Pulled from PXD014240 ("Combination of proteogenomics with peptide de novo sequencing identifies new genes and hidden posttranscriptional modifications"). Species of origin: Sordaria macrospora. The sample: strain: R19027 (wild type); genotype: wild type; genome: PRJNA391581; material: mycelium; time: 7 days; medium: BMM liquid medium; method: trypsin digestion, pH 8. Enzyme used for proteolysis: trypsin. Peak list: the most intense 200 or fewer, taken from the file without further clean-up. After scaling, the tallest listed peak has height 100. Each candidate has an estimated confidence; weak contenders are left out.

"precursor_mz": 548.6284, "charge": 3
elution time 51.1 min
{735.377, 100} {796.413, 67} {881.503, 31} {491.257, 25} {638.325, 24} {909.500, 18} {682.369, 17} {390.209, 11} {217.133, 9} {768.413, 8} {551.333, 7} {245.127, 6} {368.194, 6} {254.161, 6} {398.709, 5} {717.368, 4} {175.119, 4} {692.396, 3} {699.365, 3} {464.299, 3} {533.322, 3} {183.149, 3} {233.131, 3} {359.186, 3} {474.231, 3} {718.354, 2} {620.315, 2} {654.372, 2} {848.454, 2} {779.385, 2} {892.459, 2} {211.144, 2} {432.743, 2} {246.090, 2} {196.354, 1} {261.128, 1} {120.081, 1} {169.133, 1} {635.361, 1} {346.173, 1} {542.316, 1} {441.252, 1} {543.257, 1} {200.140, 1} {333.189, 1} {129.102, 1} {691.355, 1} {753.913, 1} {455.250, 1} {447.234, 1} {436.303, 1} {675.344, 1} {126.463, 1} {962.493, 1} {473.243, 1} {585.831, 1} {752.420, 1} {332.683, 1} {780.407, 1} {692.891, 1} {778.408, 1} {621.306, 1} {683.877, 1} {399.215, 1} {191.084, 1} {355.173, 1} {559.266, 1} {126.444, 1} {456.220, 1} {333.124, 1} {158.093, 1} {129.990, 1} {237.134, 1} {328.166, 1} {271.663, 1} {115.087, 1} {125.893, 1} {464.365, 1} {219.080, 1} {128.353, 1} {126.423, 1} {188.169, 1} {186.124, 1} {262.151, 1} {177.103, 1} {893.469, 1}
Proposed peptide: PRPISMNLPFTGASR [99%]
Monoisotopic mass: 1642.8613 Da; Explained intensity: 89%; Bonds covered: 12 of 14; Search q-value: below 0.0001; From protein: Linoleate diol synthase (SMACR_09193, A0A8S9A3N1); Residues: 42-56; Protein's organism: Sordaria macrospora; Observed mass: 1642.863 Da; Order not shown by the fragments: P1-R2, P3-I4
What each peak is: 120.081 [F immonium] | 158.093 [y1-NH3] | 175.119 [y1] | 183.149 [internal-PI-CO] | 191.084 [internal-SM-CO] | 211.144 [internal-PI] | 219.080 [internal-SM] | 237.134 [b2-NH3] | 245.127 [y2-NH3] | 246.090 [internal-MN] | 254.161 [b2] | 262.151 [y2] | 328.166 [internal-PFT-H2O] | 332.683 [b6-H2O++] | 333.124 [internal-SMN] | 333.189 [y3] | 346.173 [internal-PFT] | 359.186 [y7-H2O++] | 368.194 [y7++] | 390.209 [y4] | 398.709 [b7++] | 399.215 [b7++ 13C] | 436.303 [a4] | 455.250 [b8++] | 464.299 [b4] | 473.243 [y5-H2O] | 474.231 [y5-NH3] | 491.257 [y5] | 533.322 [b5-H2O] | 543.257 [internal-PISMN] | 551.333 [b5] | 620.315 [y6-H2O] | 621.306 [y6-NH3] | 638.325 [y6] | 654.372 [a6] | 682.369 [b6] | 717.368 [y7-H2O] | 718.354 [y7-NH3] | 735.377 [y7] | 768.413 [a7] | 778.408 [b7-H2O] | 779.385 [b7-NH3] | 796.413 [b7] | 848.454 [y8] | 881.503 [a8] | 909.500 [b8]